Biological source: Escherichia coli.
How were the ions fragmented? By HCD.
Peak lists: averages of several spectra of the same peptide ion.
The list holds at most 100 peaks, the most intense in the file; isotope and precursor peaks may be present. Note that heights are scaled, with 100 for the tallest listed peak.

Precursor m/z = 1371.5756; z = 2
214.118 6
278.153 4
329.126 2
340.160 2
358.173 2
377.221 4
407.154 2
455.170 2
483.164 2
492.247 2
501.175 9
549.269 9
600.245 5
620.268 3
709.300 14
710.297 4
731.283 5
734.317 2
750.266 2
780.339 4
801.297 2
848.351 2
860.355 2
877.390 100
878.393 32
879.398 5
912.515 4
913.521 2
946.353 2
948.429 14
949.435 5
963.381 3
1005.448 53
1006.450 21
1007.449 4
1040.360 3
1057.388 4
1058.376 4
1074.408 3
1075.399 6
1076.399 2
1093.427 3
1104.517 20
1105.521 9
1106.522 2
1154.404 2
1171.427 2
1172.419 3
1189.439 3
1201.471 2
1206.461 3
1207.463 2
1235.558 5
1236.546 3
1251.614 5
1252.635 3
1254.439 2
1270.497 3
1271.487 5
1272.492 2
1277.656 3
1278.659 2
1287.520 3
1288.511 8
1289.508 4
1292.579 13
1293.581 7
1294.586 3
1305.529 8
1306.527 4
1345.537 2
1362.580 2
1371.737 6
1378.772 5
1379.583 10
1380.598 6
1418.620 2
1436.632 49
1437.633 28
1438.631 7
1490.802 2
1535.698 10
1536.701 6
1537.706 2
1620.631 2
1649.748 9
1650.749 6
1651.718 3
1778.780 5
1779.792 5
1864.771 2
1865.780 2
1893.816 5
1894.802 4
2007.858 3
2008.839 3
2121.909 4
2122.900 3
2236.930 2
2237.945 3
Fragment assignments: 278.15 is y2 +MK; 377.22 is y3 +V; 492.25 is y4 +D; 549.27 is y5 +G; 709.30 is y6 +C[Carbamidomethyl]; 780.34 is y7 +A; 877.39 is y8 +P; 948.43 is y9 +A; 1005.45 is y10 +G; 1104.52 is y11 +V; 1235.56 is y12 +M; 1292.58 is y13 +G; 1436.63 is y15 +GS; 1535.70 is y16 +V; 1649.75 is y17 +N; 1778.78 is y18 +E; 1893.82 is y19 +D; 214.12 is b2 +NV; 358.17 is b4 +GS; 620.27 is b6 +FD; 734.32 is b7 +N; 860.36 is y8-NH3; 1418.62 is y15-H2O; 340.16 is b4-H2O; 946.35 is b9-H2O; 1075.40 is b10-H2O; 1189.44 is b11-H2O; 1288.51 is b12-H2O; 1345.54 is b13-H2O; 1620.63 is b16-H2O; 1362.58 is precursor-H2O++; 329.13 is internal-PAC[Carbamidomethyl]; 407.15 is internal-GSFD; 501.18 is internal-PAC[Carbamidomethyl]GD; 600.25 is internal-PAC[Carbamidomethyl]GDV; 710.30 is y6 isotope; 878.39 is y8 isotope; 879.40 is y8 2nd isotope; 949.44 is y9 isotope; 1006.45 is y10 isotope; 1007.45 is y10 2nd isotope; 1076.40 is b10-H2O isotope; 1105.52 is y11 isotope; 1106.52 is y11 2nd isotope; 1236.55 is y12 isotope; 1289.51 is b12-H2O isotope; 1293.58 is y13 isotope; 1294.59 is y13 2nd isotope; 1437.63 is y15 isotope; 1438.63 is y15 2nd isotope; 1536.70 is y16 isotope; 1537.71 is y16 2nd isotope; 1650.75 is y17 isotope; 1779.79 is y18 isotope; 1894.80 is y19 isotope
Peptide: NVGSFDNN[Deamidated]DENVGSGMVGAPAC[Carbamidomethyl]GDVMK (65%); or NVGSFDN[Deamidated]NDENVGSGMVGAPAC[Carbamidomethyl]GDVMK (35%)
The fragments leave the site open.